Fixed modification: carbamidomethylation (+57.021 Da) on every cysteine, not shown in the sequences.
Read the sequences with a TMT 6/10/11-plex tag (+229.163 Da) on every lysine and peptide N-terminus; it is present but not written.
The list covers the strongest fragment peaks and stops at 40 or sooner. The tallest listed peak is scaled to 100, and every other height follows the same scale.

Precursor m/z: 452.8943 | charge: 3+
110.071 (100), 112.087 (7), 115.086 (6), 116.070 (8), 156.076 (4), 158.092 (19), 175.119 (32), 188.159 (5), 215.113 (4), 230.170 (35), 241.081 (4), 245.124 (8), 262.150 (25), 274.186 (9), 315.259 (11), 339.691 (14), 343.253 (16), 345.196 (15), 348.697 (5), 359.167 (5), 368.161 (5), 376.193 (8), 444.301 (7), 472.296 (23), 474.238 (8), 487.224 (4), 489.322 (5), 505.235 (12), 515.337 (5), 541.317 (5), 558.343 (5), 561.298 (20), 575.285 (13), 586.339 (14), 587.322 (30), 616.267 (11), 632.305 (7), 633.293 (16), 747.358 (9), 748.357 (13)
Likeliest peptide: LEN(+0.98)HQENSR 0.95
PTMs: deamidation on N3; Theoretical neutral mass: 1355.6632 Da; Precursor error: -1.6 ppm; Share of listed intensity explained: 67%; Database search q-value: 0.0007; Residues the ladder does not order: none
Matched peaks: 110.071 -> imm H; 112.087 -> imm R-NH3; 158.092 -> y1-NH3; 175.119 -> y1; 230.170 -> intact tag; 245.124 -> y2-NH3; 262.150 -> y2; 315.259 -> a1; 343.253 -> b1; 359.167 -> y3-NH3; 376.193 -> y3; 444.301 -> a2; 472.296 -> b2; 487.224 -> y4-H2O; 505.235 -> y4; 587.322 -> b3; 616.267 -> y5-NH3; 633.293 -> y5

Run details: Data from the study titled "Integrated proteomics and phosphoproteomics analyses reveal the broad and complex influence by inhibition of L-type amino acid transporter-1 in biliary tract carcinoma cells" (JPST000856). The origin of the sample is Homo sapiens. The sample: strain: KKU-213; material: biliary tract cancer cells; extract: whole proteome. The peptides result from digestion with trypsin. Measured on Q Exactive.